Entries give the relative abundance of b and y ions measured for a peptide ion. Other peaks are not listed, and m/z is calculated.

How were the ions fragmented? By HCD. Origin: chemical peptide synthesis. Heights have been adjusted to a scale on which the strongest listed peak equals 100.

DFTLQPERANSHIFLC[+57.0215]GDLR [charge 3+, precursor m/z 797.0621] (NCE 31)
175.119: 22 y1,
263.103: 21 b2,
288.203: 81 y2,
364.150: 37 b3,
620.282: 17 y5,
698.834: 33 b12++,
755.376: 22 b13++,
828.910: 8 b14++,
880.435: 66 y7,
892.947: 100 y15++,
956.976: 35 y16++,
993.519: 25 y8,
1013.518: 28 y17++,
1051.492: 18 b18++,
1064.042: 21 y18++,
1259.601: 8 b11

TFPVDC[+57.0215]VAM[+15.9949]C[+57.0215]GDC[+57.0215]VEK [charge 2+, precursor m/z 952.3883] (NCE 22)
147.113: 1 y1,
249.123: 1 b2,
276.155: 1 y2,
535.254: 1 y4,
560.271: 1 b5,
707.303: 3 y6,
819.371: 3 b7,
828.330: 100 y14++,
867.333: 3 y7,
901.864: 1 y15++,
1014.369: 3 y8,
1085.406: 6 y9,
1184.474: 1 y10,
1344.505: 3 y11,
1459.532: 5 y12,
1655.653: 5 y14

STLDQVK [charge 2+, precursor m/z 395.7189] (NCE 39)
147.113: 97 y1,
189.087: 45 b2,
246.181: 88 y2,
374.240: 24 y3,
489.267: 100 y4,
602.351: 49 y5,
703.398: 2 y6

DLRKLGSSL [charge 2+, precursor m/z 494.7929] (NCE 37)
132.102: 84 y1,
219.134: 100 y2,
229.118: 12 b2,
313.703: 4 b5++,
342.214: 16 b6++,
380.737: 38 y7++,
385.219: 39 b3,
385.730: 19 b7++,
429.246: 20 b8++,
437.279: 57 y8++,
513.314: 38 b4,
604.366: 10 y6,
626.398: 29 b5,
683.420: 43 b6,
760.468: 20 y7,
770.452: 25 b7,
857.484: 14 b8

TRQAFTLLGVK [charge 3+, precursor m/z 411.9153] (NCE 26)
147.113: 33 y1,
193.611: 3 b3++,
208.647: 3 y4++,
229.130: 7 b4++,
246.181: 10 y2,
258.156: 6 b2,
265.189: 3 y5++,
302.664: 4 b5++,
303.203: 59 y3,
315.713: 4 y6++,
353.188: 19 b6++,
386.215: 30 b3,
409.730: 1 b7++,
416.287: 99 y4,
457.252: 100 b4,
529.371: 58 y5,
566.846: 1 y10++,
604.320: 44 b5,
630.419: 88 y6,
705.368: 33 b6,
777.487: 8 y7,
818.452: 18 b7

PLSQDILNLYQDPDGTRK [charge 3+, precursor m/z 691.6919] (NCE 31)
147.113: 31 y1,
211.144: 33 b2,
298.176: 8 b3,
337.185: 55 y6++,
461.283: 30 y4,
540.259: 13 y9++,
541.262: 18 b5,
576.310: 8 y5,
654.346: 29 b6,
673.363: 100 y6,
710.365: 8 y12++,
767.430: 25 b7,
788.390: 28 y7,
881.473: 37 b8,
888.450: 9 y15++,
916.448: 42 y8,
931.966: 45 y16++,
988.508: 22 y17++,
994.557: 24 b9,
1079.512: 26 y9

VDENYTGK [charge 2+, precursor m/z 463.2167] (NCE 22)
147.113: 6 y1,
204.134: 6 y2,
215.103: 41 b2,
344.145: 5 b3,
468.245: 6 y4,
582.288: 21 y5,
711.331: 84 y6,
826.358: 100 y7

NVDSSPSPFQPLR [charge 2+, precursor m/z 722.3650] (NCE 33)
175.119: 7 y1,
214.119: 38 b2,
288.203: 1 y2,
329.146: 15 b3,
379.221: 6 y6++,
385.256: 25 y3,
416.178: 4 b4,
422.737: 1 y7++,
471.264: 5 y8++,
503.210: 2 b5,
513.314: 4 y4,
514.780: 2 y9++,
660.383: 2 y5,
687.294: 1 b7,
757.436: 23 y6,
844.468: 9 y7,
941.520: 100 y8,
1028.552: 20 y9,
1115.584: 23 y10,
1230.611: 45 y11

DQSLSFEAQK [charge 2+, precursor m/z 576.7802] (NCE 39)
147.113: 42 y1,
244.093: 100 b2,
275.171: 29 y2,
331.125: 29 b3,
346.208: 65 y3,
475.251: 31 y4,
622.320: 28 y5,
709.352: 64 y6,
822.436: 17 y7,
909.468: 37 y8

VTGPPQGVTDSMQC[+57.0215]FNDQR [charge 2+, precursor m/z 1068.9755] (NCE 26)
175.119: 9 y1,
303.178: 31 y2,
355.198: 5 b4,
418.204: 8 y3,
532.247: 14 y4,
580.309: 19 b6,
637.330: 9 b7,
679.316: 12 y5,
736.399: 24 b8,
837.446: 2 b9,
839.346: 17 y6,
891.880: 6 y15++,
940.407: 84 y16++,
952.473: 10 b10,
967.405: 12 y7,
968.917: 100 y17++,
1019.441: 15 y18++,
1039.505: 2 b11,
1098.446: 7 y8,
1185.478: 17 y9,
1298.604: 6 b13,
1300.505: 9 y10,
1401.552: 25 y11,
1500.621: 2 y12,
1557.642: 10 y13,
1782.753: 2 y15

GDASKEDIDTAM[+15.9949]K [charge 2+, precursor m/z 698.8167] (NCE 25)
147.113: 12 y1,
173.056: 2 b2,
244.093: 5 b3,
294.148: 18 y2,
331.125: 15 b4,
365.185: 7 y3,
459.220: 9 b5,
466.233: 52 y4,
516.728: 2 b10++,
533.758: 16 y9++,
552.246: 4 b11++,
577.274: 24 y10++,
581.260: 15 y5,
588.262: 15 b6,
612.792: 100 y11++,
625.764: 3 b12++,
670.306: 4 y12++,
694.344: 20 y6,
703.289: 20 b7,
809.371: 20 y7,
816.373: 14 b8,
931.400: 39 b9,
938.414: 47 y8,
1032.448: 5 b10,
1066.509: 9 y9,
1103.485: 13 b11,
1153.541: 5 y10,
1250.521: 11 b12